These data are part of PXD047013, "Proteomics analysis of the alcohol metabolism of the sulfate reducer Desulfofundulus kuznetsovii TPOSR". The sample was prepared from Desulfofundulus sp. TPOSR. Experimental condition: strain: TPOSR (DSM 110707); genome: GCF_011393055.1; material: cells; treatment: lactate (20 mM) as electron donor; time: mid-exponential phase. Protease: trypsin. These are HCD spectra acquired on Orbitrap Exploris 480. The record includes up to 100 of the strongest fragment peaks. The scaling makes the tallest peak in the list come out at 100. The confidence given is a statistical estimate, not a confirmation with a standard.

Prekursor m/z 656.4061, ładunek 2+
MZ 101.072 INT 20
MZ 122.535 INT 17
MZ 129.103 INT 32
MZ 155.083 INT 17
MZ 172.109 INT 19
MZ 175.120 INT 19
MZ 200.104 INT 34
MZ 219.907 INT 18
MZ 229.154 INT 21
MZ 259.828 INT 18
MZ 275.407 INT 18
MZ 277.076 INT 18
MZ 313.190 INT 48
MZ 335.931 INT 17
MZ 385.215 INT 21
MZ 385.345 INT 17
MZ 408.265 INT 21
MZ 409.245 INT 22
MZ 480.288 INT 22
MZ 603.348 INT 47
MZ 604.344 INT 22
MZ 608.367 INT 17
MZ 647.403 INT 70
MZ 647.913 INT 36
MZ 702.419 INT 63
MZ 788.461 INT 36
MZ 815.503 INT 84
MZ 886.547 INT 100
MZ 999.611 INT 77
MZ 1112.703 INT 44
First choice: QALLALVSVLER
How sure: 0.99
Formula: C59H106N16O17 | Calculated monoisotopic mass: 1310.7922 Da | Precursor mass error: +4.2 ppm | Bonds covered: 7 of 11 | Order not shown by the fragments: Q1-A2, S8-E11
What each peak is: [(175.120, "y1+"), (603.348, "y5+"), (702.419, "y6+"), (815.503, "y7+"), (886.547, "y8+"), (999.611, "y9+"), (1112.703, "y10+"), (200.104, "b2+"), (313.190, "b3+"), (408.265, "b4-H2O+"), (409.245, "b4-NH3+"), (480.288, "b5-NH3+"), (101.072, "a1+"), (172.109, "a2+"), (647.403, "prec-H2O++")]